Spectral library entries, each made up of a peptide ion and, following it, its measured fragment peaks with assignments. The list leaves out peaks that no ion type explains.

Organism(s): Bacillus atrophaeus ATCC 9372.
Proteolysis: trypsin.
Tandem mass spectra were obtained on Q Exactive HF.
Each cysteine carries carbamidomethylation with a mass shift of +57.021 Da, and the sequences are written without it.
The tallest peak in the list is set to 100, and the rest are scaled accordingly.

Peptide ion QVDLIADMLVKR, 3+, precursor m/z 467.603
101.071 15 a1
104.053 33 imm(M)
112.088 9 imm(R-NH3)
157.133 14 int. IA-CO
175.119 48 y1
185.128 11 int. IA
200.139 30 a2
201.122 55 int. DL-CO
210.125 12 b2-H2O
211.107 18 b2-NH3
229.118 38 int. DL
258.185 10 y4²⁺
300.154 16 int. IAD
303.213 22 y2
323.706 36 y5²⁺
326.132 12 b3-NH3
381.216 16 y6²⁺
402.280 67 y3
416.738 77 y7²⁺
438.233 50 b4-H2O
439.219 15 b4-NH3
456.238 9 b4
461.595 30 prec-H2O³⁺
473.279 41 y8²⁺
515.364 59 y4
529.820 16 y9²⁺
551.315 27 b5-H2O
587.333 20 y10²⁺
646.406 46 y5
737.379 31 b7-H2O
761.434 68 y6
832.468 100 y7
868.416 13 b8-H2O
945.543 21 y8
Certainty: very high

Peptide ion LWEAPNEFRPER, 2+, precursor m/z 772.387
175.119 68 y1
227.103 20 int. PE
272.174 35 a2
300.170 82 b2
341.145 77 int. PNE
401.212 35 y3
429.211 35 b3
514.244 15 y8-NH3²⁺
522.764 28 y8²⁺
558.283 100 y9²⁺
622.794 16 y10²⁺
704.373 29 y5
715.849 26 y11²⁺
763.864 22 prec-NH3²⁺
764.362 33 prec-NH3²⁺+i
1027.510 57 y8-NH3
1044.503 34 y8
1227.551 23 y10-NH3
1369.644 24 b11
Certainty: very high